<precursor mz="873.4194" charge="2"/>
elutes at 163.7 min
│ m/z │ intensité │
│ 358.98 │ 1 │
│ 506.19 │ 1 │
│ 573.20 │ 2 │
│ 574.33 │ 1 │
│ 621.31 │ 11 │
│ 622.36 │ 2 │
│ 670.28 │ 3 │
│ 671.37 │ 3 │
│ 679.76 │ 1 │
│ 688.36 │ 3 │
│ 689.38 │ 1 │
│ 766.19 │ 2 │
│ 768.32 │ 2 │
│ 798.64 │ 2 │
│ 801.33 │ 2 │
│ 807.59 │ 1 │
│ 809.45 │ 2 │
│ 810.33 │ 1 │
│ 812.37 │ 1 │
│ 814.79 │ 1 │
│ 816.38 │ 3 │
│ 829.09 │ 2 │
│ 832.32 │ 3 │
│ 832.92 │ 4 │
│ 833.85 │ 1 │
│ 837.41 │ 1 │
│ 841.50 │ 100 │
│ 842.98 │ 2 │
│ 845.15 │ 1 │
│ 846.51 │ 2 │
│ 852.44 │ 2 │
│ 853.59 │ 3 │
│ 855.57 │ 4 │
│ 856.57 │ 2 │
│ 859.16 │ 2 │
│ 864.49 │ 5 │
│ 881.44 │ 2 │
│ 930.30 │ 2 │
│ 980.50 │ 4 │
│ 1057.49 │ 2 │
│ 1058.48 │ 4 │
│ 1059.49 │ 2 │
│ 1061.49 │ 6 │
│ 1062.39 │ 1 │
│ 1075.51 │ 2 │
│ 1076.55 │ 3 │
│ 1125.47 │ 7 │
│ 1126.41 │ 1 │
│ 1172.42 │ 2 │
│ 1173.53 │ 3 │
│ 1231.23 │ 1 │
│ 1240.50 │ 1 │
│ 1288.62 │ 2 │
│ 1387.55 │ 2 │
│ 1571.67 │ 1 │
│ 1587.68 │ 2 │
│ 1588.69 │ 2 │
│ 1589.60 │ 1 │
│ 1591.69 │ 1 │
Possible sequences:
1) [TMT6plex]-FEDFLVSM[Oxidation]ENNR, good
Modified residues: a TMT 6/10/11-plex tag on the N-terminus and oxidation on M8 | Calculated monoisotopic mass: 1744.8293 Da | Error: -2.9 ppm | Intensity explained: 12% | Bonds covered: 2 of 11 | Protein: Spectrin beta chain, erythrocytic (Sptb, P15508) | Position in protein: 1202-1213 | Residues whose order the peaks leave open: F1-D3, F4-V6, S7-R12
Fragment matches: 621.31 = b3; 622.36 = b3 13C; 853.59 = a5; 980.50 = b6; 1125.47 = y9; 1126.41 = y9 13C

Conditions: Sampled organism(s): Mus musculus. The protein sample was treated with trypsin for digestion. MS2 spectra: CID, acquired on Orbitrap Fusion Lumos. Fragment tolerance: 0.5 m/z.